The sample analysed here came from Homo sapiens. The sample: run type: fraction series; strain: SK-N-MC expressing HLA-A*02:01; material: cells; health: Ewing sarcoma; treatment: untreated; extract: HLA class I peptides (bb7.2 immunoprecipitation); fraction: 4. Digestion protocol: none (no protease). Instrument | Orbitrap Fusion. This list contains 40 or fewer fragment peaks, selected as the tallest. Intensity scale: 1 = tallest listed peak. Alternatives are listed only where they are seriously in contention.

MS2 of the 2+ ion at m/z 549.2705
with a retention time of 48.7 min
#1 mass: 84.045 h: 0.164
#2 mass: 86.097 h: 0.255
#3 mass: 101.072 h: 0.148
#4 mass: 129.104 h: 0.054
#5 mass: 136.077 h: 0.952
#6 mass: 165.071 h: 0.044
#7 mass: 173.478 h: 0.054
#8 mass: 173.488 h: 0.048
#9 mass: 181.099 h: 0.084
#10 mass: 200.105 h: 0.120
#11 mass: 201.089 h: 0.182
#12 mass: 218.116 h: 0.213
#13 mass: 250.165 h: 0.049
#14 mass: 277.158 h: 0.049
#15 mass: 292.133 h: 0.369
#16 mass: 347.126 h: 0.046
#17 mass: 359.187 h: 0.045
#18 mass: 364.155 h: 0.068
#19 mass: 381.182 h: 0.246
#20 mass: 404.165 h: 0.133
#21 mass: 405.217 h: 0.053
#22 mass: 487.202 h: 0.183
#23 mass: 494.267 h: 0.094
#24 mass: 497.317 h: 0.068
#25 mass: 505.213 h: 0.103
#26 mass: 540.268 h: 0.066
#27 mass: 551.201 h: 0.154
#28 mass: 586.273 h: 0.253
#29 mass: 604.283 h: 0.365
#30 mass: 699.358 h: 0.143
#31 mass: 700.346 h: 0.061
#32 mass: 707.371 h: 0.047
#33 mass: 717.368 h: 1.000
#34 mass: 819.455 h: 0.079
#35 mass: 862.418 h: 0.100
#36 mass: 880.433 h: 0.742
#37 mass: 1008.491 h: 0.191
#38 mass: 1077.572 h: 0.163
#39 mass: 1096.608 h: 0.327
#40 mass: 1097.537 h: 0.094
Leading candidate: M[Oxidation]QQTVIYQA
Confidence: 99%
Chemical formula: C47H76N12O16S
Cleavages seen: 6 of 8
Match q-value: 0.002
Protein: Anillin (ANLN, Q9NQW6)
Observed mass: 1096.526 Da
Peaks accounted for: 717.368 (b6), 136.077 (imm Y), 880.433 (b7), 292.133 (int. YQ), 604.283 (b5), 86.097 (imm L/I), 586.273 (b5-H2O), 381.182 (y3), 218.116 (y2), 1008.491 (b8), 487.202 (b4-H2O), 201.089 (y2-NH3), 84.045 (imm Q-NH3), 101.072 (imm Q), 699.358 (b6-H2O), 404.165 (b3), 200.105 (y2-H2O), 505.213 (b4), 862.418 (b7-H2O), 494.267 (y4), 1097.537 (parent), 364.155 (y3-NH3), 540.268 (parent-H2O(2+)), 700.346 (b6-NH3), 405.217 (int. IYQ), 277.158 (int. IY)